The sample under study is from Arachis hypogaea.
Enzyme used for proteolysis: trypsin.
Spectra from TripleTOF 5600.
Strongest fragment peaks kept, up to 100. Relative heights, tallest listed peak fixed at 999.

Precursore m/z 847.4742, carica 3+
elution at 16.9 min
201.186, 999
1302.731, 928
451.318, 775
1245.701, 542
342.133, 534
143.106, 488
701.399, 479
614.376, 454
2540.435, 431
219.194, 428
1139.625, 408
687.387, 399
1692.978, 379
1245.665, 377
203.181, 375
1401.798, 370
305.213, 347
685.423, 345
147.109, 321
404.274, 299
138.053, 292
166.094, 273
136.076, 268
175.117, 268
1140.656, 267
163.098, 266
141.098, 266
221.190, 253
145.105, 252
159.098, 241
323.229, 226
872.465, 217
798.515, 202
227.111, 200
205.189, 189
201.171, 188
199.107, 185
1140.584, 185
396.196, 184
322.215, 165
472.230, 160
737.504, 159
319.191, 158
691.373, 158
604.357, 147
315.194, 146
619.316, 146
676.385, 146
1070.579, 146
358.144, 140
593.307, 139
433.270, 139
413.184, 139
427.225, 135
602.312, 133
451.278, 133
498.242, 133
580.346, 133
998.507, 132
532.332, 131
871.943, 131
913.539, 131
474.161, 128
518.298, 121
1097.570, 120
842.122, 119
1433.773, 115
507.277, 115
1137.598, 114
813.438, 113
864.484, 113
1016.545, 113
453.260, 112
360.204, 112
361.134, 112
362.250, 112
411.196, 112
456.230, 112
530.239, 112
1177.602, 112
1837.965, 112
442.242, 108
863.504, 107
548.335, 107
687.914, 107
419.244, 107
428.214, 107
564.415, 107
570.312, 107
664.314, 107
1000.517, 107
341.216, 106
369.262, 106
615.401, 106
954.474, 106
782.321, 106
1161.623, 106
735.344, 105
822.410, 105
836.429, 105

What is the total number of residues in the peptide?
It contains 14 residues.

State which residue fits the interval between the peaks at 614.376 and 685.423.
The distance between the peaks is 71.047, which fits the residue mass of alanine (A), 71.037.

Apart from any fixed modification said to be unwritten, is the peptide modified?
Yes, the peptide bears an iTRAQ 8-plex tag on the N-terminus, an iTRAQ 8-plex tag on K1, deamidation on N5 and an iTRAQ 8-plex tag on K14.

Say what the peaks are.
451.318 -> y_1, 614.376 -> y_2, 685.423 -> y_3, 798.515 -> y_4, 913.539 -> y_5, 1139.625 -> y_7, 570.312 -> y_7++, 737.504 -> b_1, 369.262 -> b_1++, 1245.701 -> b_5, 1302.731 -> b_6, 1401.798 -> b_7, 701.399 -> b_7++, 871.943 -> b_10++, 1837.965 -> b_11-H2O, 342.133 -> int. PED, 136.076 -> immonium Y, 305.213 -> intact tag

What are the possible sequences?
(+304.21)-K(+304.21)YTEN(+0.98)GVPEDLAYK(+304.21) (fairly high)

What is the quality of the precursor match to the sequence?
The m/z should be 847.4719 in theory, so the error is +2.7 ppm.

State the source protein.
Ketol-acid reductoisomerase, chloroplastic (Ahy_A08g039902, A0A445BXM8), residues 334 to 347.

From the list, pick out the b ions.
b1, b5, b6, b7 and b10.